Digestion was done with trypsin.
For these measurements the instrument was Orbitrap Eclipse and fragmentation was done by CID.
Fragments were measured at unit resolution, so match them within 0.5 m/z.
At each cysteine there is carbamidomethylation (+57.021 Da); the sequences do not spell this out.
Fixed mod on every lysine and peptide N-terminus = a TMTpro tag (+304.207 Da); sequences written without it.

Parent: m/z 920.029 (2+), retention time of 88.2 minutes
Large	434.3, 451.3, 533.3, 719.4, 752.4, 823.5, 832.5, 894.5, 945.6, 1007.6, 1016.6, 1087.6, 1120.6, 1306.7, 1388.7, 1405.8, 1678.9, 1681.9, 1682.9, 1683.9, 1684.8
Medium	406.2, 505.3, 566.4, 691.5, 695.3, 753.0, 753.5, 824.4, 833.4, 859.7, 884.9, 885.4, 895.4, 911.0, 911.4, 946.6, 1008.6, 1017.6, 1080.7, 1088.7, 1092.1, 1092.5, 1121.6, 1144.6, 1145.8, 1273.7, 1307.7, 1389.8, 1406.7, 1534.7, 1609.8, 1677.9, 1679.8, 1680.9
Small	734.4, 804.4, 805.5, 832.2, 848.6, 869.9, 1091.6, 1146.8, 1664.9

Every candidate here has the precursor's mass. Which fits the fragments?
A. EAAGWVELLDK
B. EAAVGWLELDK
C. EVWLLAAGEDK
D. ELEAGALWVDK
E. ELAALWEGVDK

Choice C, EVWLLAAGEDK.

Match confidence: very strong
Assigned peaks: 894.5 y(6); 752.4 y(4); 832.5 b(4); 1016.6 b(6); 1087.6 b(7); 945.6 b(5); 823.5 y(5); 1306.7 y(9); 1007.6 y(7); 1388.7 b(10); 719.4 b(3); 451.3 y(1); 1120.6 y(8); 1405.8 y(10); 434.3 b(1); 533.3 b(2); 566.4 y(2); 1273.7 b(9); 1144.6 b(8); 946.6 b(5) M+1; 1389.8 b(10) M+1; 1406.7 y(10) M+1; 1307.7 y(9) M+1; 1088.7 b(7) M+1; 1121.6 y(8) M+1; 1017.6 b(6) M+1; 691.5 a(3); 824.4 y(5) M+1; 911.0 precursor-H2O^2+; 895.4 y(6) M+1; 695.3 y(3); 833.4 b(4) M+1; 1008.6 y(7) M+1; 505.3 a(2); 406.2 a(1); 804.4 a(4); 734.4 y(4)-H2O